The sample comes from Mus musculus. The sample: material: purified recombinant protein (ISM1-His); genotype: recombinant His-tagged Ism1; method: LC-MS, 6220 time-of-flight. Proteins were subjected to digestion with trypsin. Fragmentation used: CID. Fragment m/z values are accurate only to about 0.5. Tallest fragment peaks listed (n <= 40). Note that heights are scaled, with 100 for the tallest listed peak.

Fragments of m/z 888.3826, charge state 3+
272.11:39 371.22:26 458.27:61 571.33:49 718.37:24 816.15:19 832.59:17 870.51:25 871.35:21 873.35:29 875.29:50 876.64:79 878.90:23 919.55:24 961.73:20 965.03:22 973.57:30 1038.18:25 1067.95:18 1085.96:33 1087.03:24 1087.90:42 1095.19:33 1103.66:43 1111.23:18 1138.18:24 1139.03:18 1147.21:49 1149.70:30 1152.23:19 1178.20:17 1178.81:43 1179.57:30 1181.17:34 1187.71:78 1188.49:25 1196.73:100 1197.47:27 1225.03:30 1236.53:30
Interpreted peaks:
- 272.11: y2+
- 371.22: y3+
- 458.27: y4+
- 571.33: y5+
- 718.37: y6+
- 816.15: b8-NH3+
- 832.59: y7+
- 919.55: y8+
- 973.57: y17++ or b18++
- 1095.19: y19++
- 1103.66: b20++
- 1138.18: b21-H2O++
- 1147.21: b21++
- 1149.70: y10+
- 1181.17: y21++
- 1187.71: b22-H2O++
- 1196.73: b22++
- 1236.53: y11+
Match: TNSGDQDDKYDSTSDDSNFLSVPR
Reliability: near certain
Competing matches: n/a
Modified residues: none
Molecular formula: C108H163N31O48
Calculated monoisotopic mass: 2662.1267 Da
Mass error: -0.3 ppm
Explained intensity: 53%
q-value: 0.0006
From protein: Isthmin-1 (Ism1, A2ATD1)
Residues: 161-184
Organism: Mus musculus
Precursor neutral mass: 2662.126 Da
Order not fixed by the main ion series: T1-S3, G4-D5, Q6-T13, P23-R24